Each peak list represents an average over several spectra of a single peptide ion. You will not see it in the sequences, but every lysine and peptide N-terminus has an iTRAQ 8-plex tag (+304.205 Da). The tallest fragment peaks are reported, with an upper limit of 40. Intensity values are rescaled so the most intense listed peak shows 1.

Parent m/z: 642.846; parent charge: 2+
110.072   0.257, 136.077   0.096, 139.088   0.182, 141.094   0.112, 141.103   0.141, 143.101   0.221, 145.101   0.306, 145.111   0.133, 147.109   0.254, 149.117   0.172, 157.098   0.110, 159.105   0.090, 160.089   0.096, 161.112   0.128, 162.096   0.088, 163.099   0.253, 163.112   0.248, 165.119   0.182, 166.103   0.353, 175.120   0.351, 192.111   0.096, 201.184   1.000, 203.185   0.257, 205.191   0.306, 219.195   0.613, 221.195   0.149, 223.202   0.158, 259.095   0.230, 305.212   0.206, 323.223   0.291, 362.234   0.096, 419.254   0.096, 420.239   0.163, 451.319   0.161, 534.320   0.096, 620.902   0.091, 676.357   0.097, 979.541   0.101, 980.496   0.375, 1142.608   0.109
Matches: {"NEQYSALR": "90%"}
Calculated monoisotopic mass: 1283.6777 Da
Bond coverage: 3 of 7
Protein: Phosphoenolpyruvate carboxylase (ppc, P00864)
Protein positions: 2-9
Species: Escherichia coli
Residues the ladder does not order: E2-Q3, Y4-L7
Annotated peaks: 175.12 (y1 +R), 419.25 (b1 +N), 676.36 (b3 +EQ), 980.50 (b6-17), 136.08 (immonium Y), 305.21 (cleaved tag)

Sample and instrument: The sample material stems from Escherichia coli. Precursors were fragmented using HCD.